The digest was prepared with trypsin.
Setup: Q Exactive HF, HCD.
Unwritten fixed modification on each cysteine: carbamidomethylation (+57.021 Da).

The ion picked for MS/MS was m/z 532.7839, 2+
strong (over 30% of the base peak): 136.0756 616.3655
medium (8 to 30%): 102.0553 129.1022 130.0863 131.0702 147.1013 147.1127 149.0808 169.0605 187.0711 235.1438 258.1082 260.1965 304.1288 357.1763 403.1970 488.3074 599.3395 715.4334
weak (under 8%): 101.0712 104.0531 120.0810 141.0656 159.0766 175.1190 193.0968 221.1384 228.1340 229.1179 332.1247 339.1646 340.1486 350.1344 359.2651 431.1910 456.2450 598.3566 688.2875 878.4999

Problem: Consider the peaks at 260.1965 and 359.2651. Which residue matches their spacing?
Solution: The distance between the peaks is 99.0686, which fits the residue mass of valine (V), 99.0684.

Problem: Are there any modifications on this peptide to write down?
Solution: No, there is none to report.

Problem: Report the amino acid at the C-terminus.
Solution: Lysine, written K.

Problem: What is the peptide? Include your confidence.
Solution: EGYVQEVIK [99%]

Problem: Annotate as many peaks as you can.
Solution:
* 147.11 = y1 +K
* 260.20 = y2 +I
* 359.27 = y3 +V
* 488.31 = y4 +E
* 616.37 = y5 +Q
* 715.43 = y6 +V
* 878.50 = y7 +Y
* 187.07 = b2 +EG
* 350.13 = b3 +Y
* 129.10 = y1-H2O
* 130.09 = y1-NH3
* 598.36 = y5-H2O
* 599.34 = y5-NH3
* 169.06 = b2-H2O
* 332.12 = b3-H2O
* 431.19 = b4-H2O
* 688.29 = b6-H2O
* 102.06 = a1
* 159.08 = a2
* 228.13 = VQ internal
* 229.12 = EV internal
* 258.11 = QE internal
* 339.16 = VQE-H2O internal
* 357.18 = VQE internal
* 456.25 = VQEV internal
* 101.07 = immonium Q
* 136.08 = immonium Y

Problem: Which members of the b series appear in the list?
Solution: b2 and b3.